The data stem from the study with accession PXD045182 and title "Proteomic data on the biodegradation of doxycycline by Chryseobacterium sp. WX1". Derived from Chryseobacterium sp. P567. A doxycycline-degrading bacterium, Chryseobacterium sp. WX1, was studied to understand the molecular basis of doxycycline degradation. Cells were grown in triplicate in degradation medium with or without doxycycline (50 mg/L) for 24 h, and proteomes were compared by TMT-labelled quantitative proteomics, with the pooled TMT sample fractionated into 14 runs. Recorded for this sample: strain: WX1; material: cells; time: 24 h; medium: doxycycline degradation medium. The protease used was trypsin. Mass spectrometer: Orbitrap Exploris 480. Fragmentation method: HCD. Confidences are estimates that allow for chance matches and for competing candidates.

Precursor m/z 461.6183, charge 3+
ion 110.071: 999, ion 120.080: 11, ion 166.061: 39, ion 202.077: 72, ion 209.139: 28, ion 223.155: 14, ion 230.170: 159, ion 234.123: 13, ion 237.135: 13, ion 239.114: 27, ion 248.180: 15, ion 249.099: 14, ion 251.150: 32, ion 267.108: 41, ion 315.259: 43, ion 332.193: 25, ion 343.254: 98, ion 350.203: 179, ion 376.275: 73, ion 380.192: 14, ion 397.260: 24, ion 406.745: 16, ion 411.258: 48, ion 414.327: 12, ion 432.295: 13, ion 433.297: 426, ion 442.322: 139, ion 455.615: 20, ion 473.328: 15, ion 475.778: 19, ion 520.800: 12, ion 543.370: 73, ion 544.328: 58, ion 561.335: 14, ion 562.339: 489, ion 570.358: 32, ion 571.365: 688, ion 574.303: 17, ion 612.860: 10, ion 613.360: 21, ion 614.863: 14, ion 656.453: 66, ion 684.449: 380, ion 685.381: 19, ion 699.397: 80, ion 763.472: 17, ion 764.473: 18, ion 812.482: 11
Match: (+229.16)-IVEIHEGK(+229.16) [0.99]
Elemental formula: C57[13C]8H109N13[15N]2O17
Precursor mass error: -0.3 ppm
Backbone bonds with an ion: 7 of 7
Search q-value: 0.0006
Protein match: histidine kinase (EU348_17900, A0A411DRG7)
Ion assignments: 110.071: H immonium, 223.155: int(IH-CO), 230.170: tag ion, 239.114: int(HE-CO), 249.099: int(HE-H2O), 251.150: int(IH), 267.108: int(HE), 315.259: a1, 343.254: b1, 350.203: y4++, 376.275: y1, 380.192: int(EIH), 406.745: y5++, 411.258: b5++, 414.327: a2, 433.297: y2, 442.322: b2, 455.615: precursor-H2O+++, 475.778: b6++, 520.800: y7++, 543.370: a3, 544.328: y3-H2O, 562.339: y3, 571.365: b3, 656.453: a4, 684.449: b4, 699.397: y4, 812.482: y5